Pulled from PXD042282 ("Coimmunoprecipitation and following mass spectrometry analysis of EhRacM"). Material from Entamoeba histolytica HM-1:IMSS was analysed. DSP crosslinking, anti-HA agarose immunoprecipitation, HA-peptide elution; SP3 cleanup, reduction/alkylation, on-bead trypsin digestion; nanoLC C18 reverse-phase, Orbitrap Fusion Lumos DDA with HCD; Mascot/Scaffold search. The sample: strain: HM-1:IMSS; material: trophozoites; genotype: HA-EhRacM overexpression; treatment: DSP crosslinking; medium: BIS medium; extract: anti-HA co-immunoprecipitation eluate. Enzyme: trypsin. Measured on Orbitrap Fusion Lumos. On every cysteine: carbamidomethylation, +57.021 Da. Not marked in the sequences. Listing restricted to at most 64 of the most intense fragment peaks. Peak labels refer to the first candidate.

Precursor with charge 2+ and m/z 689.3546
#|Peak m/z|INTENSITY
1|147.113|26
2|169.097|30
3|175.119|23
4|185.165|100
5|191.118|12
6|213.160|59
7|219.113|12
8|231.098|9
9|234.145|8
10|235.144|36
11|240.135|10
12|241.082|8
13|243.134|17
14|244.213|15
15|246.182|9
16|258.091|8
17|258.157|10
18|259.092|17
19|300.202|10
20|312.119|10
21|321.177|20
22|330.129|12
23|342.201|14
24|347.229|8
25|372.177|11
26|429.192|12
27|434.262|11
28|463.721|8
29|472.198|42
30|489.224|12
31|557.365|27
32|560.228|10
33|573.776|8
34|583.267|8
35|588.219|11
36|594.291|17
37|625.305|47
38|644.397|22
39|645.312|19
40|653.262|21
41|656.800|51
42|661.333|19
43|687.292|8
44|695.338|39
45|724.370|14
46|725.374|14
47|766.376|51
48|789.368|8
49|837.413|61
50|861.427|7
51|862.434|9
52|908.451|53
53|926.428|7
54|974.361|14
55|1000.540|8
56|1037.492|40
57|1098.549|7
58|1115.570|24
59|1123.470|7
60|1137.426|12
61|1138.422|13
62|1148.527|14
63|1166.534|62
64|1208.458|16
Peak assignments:
mz,ion
147.11,y1
235.14,a2
246.18,y2
347.23,y3
557.37,y5
644.40,y6
1000.54,y9
1098.55,y10-NH3
1115.57,y10
Possible identities:
1. VYDNNQSPLTVK [90%]
Modifications: none | Elemental formula: C60H96N16O21 | Mass error: +0.8 ppm | Source protein: UDP-glucose:glycoprotein glucosyltransferase, putative (EHI_015280, C4M0W6) | Stretches of unproven order: V1-Y2, N4-Q6, P8-L9
Apparently also in the isolation window: VLEEAAATCISSK, charge 2, m/z 689.85; its peaks: b2 213.16, y2 234.15, y3 321.18, b3 342.20, y4 434.26, y5 594.29, y6 695.34, y7 766.38, y8 837.41, y9 908.45, y10 1037.49, y11 1166.53